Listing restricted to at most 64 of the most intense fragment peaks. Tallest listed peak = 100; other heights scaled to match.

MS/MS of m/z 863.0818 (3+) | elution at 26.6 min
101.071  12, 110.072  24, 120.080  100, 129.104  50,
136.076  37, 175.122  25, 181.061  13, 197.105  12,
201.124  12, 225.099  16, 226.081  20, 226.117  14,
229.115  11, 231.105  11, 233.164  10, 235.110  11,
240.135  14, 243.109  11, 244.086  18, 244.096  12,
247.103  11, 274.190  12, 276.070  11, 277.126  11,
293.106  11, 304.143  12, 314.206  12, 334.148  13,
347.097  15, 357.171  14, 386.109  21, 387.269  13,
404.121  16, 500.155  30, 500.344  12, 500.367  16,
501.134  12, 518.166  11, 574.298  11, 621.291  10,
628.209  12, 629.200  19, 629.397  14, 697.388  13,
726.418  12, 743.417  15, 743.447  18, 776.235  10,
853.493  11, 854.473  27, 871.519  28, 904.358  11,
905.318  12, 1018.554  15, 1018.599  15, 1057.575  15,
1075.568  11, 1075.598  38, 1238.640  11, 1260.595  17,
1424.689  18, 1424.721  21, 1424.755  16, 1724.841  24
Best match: QNC[+57.0215]DQFEKLGEYGFQNELIVR
Confidence: confident, 99%
Mods: carbamidomethylation on C3
Formula: C113H171N31O37S
Calculated mass: 2586.2173 Da
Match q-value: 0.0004
From protein: Albumin (ALB, B0JYQ0)
Residues: 413-433
Taxon: Bos taurus
Stretches of unproven order: Q1-N2, C3-D4, Q5-L9, G10-E11, F14-Q15, E17-L18
Labelled peaks: [(101.071, "a(1)"), (120.080, "imm F"), (136.076, "imm Y"), (175.122, "y(1)"), (225.099, "b(2)-H2O"), (226.081, "b(2)-NH3"), (243.109, "b(2)"), (274.190, "y(2)"), (386.109, "b(3)-NH3"), (387.269, "y(3)"), (404.121, "int. C[+57.0215]DQ"), (500.155, "b(4)-H2O"), (501.134, "b(4)-NH3"), (518.166, "b(4)"), (628.209, "b(5)-H2O"), (629.200, "b(5)-NH3"), (629.397, "y(5)"), (726.418, "y(6)-NH3"), (743.447, "y(6)"), (853.493, "y(7)-H2O"), (854.473, "y(7)-NH3"), (905.318, "b(7)-NH3"), (1018.554, "y(8)"), (1057.575, "y(9)-H2O"), (1075.598, "y(9)"), (1238.640, "y(10)"), (1424.721, "y(12)")]

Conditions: Species sampled: Bos taurus. Virus semi-purified by Ni-NTA chromatography, TCA precipitation, urea solubilisation, DTT/IAA reduction-alkylation, trypsin digestion, C18 desalting; 30-min C18 nanoLC gradient on TripleTOF 5600, data-dependent acquisition. Proteolysis: trypsin. Mass spectrometer: TripleTOF 5600.